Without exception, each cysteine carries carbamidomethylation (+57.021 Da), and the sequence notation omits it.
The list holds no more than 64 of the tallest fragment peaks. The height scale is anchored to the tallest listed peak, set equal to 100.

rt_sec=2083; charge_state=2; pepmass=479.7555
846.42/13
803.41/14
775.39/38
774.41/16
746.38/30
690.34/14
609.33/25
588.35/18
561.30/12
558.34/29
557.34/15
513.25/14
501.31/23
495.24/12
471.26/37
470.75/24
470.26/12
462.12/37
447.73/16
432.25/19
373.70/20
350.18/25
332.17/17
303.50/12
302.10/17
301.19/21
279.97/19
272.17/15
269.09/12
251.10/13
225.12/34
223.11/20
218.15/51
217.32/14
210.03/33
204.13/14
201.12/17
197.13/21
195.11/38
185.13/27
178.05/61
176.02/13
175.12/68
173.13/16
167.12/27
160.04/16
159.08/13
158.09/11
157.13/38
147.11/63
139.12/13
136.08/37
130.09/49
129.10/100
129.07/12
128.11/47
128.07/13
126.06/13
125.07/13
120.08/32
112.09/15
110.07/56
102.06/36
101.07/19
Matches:
1. [+42.0106]-IGHYVEAK | fair
Neutral mass: 957.496 Da
Identified fragments:
- y1-H2O, 129.10
- y1, 147.11
- imm H, 110.07
- y2, 218.15
- y1-NH3, 130.09
- a1, 128.11
- b2-H2O, 195.11
- imm Y, 136.08
- imm E, 102.06
- y6, 746.38
- a2, 185.13
- b3, 350.18
- y5, 609.33
- p-H2O(2+), 470.75
- y6(2+), 373.70
- b3-H2O, 332.17
- y2-NH3, 201.12
- y7, 803.41
- b4, 513.25
- b4-H2O, 495.24

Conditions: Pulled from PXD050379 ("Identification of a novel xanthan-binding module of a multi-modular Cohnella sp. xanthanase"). Source species: Cohnella sp. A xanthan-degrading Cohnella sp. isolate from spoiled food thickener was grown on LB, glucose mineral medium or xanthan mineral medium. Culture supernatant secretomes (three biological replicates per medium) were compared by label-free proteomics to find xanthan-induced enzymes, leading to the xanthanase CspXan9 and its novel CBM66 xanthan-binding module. Experimental condition: strain: 56 VKM B-36720; genome: JAZDQE000000000; material: culture supernatant (secretome); extract: in-gel tryptic digest. The digest was prepared with trypsin. Fragmentation by HCD; spectra measured on Q Exactive HF.